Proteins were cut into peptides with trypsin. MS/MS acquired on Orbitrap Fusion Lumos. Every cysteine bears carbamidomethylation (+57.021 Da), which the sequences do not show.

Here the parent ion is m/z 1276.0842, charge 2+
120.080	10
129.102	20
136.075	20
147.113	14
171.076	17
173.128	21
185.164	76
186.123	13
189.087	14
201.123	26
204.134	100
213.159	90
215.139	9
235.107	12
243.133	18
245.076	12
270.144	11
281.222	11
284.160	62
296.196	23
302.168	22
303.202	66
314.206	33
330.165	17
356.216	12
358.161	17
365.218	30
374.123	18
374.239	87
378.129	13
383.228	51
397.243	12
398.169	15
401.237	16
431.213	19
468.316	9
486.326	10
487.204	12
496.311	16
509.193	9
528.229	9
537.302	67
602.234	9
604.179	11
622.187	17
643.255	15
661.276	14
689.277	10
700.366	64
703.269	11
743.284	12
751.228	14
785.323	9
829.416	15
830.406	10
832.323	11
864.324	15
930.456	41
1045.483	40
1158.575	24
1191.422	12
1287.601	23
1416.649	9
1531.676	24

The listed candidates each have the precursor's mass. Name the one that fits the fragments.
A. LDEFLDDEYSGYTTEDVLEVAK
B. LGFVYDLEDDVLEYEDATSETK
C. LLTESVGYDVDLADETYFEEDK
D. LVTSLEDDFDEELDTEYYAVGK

Answer: D
The b and y ions that match come to 2 for A, 1 for B, 1 for C and 15 for D.

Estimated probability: 0.99
Identified fragments: 120.080 [F immonium], 129.102 [y1-H2O], 136.075 [Y immonium], 147.113 [y1], 171.076 [int. TS-H2O], 173.128 [int. VT-CO], 185.164 [a2], 186.123 [y2-H2O], 189.087 [int. TS], 201.123 [int. VT], 204.134 [y2], 213.159 [b2], 215.139 [int. LE-CO], 235.107 [int. YA], 243.133 [int. LE], 245.076 [int. ED], 284.160 [int. TSL-H2O], 296.196 [b3-H2O], 302.168 [int. TSL], 303.202 [y3], 314.206 [b3], 330.165 [int. SLE], 358.161 [int. LED], 374.239 [y4], 378.129 [int. DDF], 383.228 [b4-H2O], 398.169 [int. YYA], 401.237 [b4], 431.213 [int. TSLE], 487.204 [int. DEEL], 496.311 [b5-H2O], 537.302 [y5], 700.366 [y6], 930.456 [y8], 1045.483 [y9], 1158.575 [y10], 1287.601 [y11], 1416.649 [y12], 1531.676 [y13]